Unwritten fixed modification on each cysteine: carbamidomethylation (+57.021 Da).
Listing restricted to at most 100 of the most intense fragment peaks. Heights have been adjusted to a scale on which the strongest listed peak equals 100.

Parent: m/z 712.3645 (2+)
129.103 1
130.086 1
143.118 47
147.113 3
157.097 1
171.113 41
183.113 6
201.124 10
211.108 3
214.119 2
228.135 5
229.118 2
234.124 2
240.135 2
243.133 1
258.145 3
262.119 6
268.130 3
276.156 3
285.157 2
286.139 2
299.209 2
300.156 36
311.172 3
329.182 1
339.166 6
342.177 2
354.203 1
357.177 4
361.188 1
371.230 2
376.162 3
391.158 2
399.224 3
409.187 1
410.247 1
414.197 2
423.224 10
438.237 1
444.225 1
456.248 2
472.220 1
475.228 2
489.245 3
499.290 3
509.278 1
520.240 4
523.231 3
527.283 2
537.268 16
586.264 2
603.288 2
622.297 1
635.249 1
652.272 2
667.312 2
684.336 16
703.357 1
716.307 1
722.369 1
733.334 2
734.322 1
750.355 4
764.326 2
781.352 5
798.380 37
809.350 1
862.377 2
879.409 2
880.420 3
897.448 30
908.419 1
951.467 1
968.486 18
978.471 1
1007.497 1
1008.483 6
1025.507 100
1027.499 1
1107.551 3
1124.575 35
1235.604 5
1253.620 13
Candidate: GIEVGAVNFNFEK
Match probability: 99%
PTMs: none
Molecular formula: C65H98N16O20
Monoisotopic mass: 1422.7143 Da
Cleavages seen: 11 of 12
Species: Trichoplusia ni
Stretches of unproven order: G1-I2
Identified fragments:
  129.103 y1-H2O
  130.086 y1-NH3
  143.118 a2
  147.113 y1
  157.097 int. VG
  171.113 b2
  201.124 int. EV-CO
  211.108 int. EV-H2O
  214.119 int. VN
  228.135 int. VGA
  229.118 int. EV
  234.124 int. NF-CO
  243.133 int. IE
  258.145 y2-H2O
  262.119 int. NF
  268.130 int. EVG-H2O
  276.156 y2
  285.157 int. AVN
  286.139 int. EVG
  300.156 b3
  342.177 int. GAVN
  357.177 int. EVGA
  361.188 int. VNF
  371.230 a4
  376.162 int. NFN
  399.224 b4
  409.187 int. FNF
  423.224 y3
  438.237 b5-H2O
  456.248 b5
  475.228 int. VNFN
  499.290 a6
  509.278 b6-H2O
  520.240 y4-NH3
  523.231 int. NFNF
  527.283 b6
  537.268 y4
  667.312 y5-NH3
  684.336 y5
  703.357 p-H2O(2+)
  781.352 y6-NH3
  798.380 y6
  880.420 y7-NH3
  897.448 y7
  951.467 y8-NH3
  968.486 y8
  1007.497 y9-H2O
  1008.483 y9-NH3
  1025.507 y9
  1107.551 y10-NH3
  1124.575 y10
  1235.604 y11-H2O
  1253.620 y11

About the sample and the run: Species in the dataset: Spodoptera frugiperda and Trichoplusia ni. Sample details: strain: High Five; material: cells; extract: tryptic peptides, high pH reversed-phase prefractionated; method: MaxQuant Andromeda peak list, HCD FTMS. The peptides come from proteins digested with trypsin. Where isotope peaks gave a fragment's charge, it was converted to its singly charged m/z.